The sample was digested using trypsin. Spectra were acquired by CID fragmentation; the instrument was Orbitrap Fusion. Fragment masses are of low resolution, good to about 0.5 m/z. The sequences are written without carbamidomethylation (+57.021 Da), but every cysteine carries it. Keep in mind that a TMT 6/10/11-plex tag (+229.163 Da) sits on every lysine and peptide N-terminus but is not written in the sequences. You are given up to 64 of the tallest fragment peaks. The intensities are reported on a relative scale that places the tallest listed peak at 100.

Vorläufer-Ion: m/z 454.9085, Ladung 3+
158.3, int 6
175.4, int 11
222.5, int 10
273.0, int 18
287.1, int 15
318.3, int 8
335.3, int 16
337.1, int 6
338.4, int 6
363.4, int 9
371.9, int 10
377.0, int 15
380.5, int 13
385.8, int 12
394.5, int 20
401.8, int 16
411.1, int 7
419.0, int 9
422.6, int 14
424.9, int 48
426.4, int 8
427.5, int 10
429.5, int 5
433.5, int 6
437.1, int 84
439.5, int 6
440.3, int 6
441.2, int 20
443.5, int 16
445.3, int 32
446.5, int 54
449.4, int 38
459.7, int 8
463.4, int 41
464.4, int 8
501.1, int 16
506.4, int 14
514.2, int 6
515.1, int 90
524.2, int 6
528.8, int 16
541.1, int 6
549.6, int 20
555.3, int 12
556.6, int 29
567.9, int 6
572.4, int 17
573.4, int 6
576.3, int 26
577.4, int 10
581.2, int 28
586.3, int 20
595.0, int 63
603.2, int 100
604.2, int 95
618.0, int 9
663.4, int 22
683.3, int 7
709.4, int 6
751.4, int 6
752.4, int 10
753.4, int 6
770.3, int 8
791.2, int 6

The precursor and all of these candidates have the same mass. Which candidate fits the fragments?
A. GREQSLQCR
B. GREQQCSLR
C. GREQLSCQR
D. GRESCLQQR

Answer A: GREQSLQCR. Counting the matched b and y ions gives 13 for A, 8 for B, 9 for C and 8 for D.

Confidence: confident
Ion assignments: 175.4 -> y1, 335.3 -> y2, 463.4 -> y3, 576.3 -> y4, 663.4 -> y5, 443.5 -> b2, 222.5 -> b2++, 572.4 -> b3, 394.5 -> b5++, 515.1 -> b7++, 595.0 -> b8++, 158.3 -> y1-NH3, 318.3 -> y2-NH3, 445.3 -> y3-H2O, 426.4 -> b2-NH3, 287.1 -> b3++ or b1, 449.4 -> p-H2O+++, 464.4 -> y3 13C, 573.4 -> b3 13C, 577.4 -> y4 13C